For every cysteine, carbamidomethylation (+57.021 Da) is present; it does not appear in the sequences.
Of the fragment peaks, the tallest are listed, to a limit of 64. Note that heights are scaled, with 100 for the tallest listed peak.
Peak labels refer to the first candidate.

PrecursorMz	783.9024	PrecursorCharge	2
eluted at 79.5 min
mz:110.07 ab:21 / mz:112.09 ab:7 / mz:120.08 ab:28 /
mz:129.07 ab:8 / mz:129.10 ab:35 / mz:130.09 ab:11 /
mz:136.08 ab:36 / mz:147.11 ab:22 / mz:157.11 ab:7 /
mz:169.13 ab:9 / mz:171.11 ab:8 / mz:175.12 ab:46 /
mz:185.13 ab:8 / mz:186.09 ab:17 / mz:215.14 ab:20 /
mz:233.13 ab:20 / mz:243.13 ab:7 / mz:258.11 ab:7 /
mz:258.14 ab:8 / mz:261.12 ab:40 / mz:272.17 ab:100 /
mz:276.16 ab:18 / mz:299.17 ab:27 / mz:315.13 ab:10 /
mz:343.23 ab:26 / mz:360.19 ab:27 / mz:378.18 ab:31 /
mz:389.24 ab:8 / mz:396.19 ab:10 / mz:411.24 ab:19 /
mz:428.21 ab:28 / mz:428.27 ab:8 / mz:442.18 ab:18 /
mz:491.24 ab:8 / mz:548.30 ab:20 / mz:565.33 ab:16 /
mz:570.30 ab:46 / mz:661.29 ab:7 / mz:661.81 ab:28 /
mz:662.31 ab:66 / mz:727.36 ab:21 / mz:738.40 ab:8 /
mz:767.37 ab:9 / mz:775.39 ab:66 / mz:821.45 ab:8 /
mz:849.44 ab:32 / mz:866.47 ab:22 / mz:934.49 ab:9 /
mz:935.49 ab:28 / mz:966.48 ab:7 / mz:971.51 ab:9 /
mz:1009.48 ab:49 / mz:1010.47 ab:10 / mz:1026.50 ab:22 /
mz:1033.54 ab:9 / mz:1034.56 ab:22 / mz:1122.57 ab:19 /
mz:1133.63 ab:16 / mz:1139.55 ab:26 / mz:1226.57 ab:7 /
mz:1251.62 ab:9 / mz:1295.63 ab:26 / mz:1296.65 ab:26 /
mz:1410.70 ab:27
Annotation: 272.17 is y2, 775.39 is precursor-NH3²⁺, 1009.48 is y8-NH3, 570.30 is y9²⁺, 175.12 is y1, 849.44 is y7-NH3, 428.21 is b4, 299.17 is b3, 1139.55 is b10, 1295.63 is b11, 1026.50 is y8, 866.47 is y7, 727.36 is y12²⁺, 110.07 is immonium H, 215.14 is int EL-CO, 548.30 is y4-NH3, 411.24 is y3-NH3, 1122.57 is y9-NH3, 186.09 is int GQ, 565.33 is y4, 315.13 is int GQE, 1251.62 is y10-NH3, 171.11 is b2, 428.27 is y3, 157.11 is y1-H2O, 112.09 is immonium R-NH3, 258.11 is int QE, 243.13 is int EL
Possible identities:
#1 LGQELCGMLHRPR | 0.99
Mods: only the fixed ones
Chemical formula: C65H111N23O18S2
Share of listed intensity explained: 51%
Protein: Protein flightless-1 homolog (Flii, Q9JJ28)
Order not shown by the fragments: G7-L9

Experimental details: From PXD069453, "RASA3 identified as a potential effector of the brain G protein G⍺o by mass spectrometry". Sample organism: Mus musculus. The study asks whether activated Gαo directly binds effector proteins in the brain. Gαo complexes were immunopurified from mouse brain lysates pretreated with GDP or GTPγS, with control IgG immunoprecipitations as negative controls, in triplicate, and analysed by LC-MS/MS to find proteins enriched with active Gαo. Whole brain lysate pretreated with GDP or GTPγS; anti-Gαo or control IgG crosslinked-bead IP; short SDS-PAGE gel plug, in-gel trypsin digestion; nanoACQUITY UPLC C18, Q Exactive Plus DDA HCD. Sample conditions: material: whole brain lysate immunoprecipitate; treatment: anti-Gαo IP, GTPγS; dose: 100 µM nucleotide; extract: gel plug in-gel tryptic digest. Protease used: trypsin. The measurements used Q Exactive Plus as the mass spectrometer and HCD for fragmentation.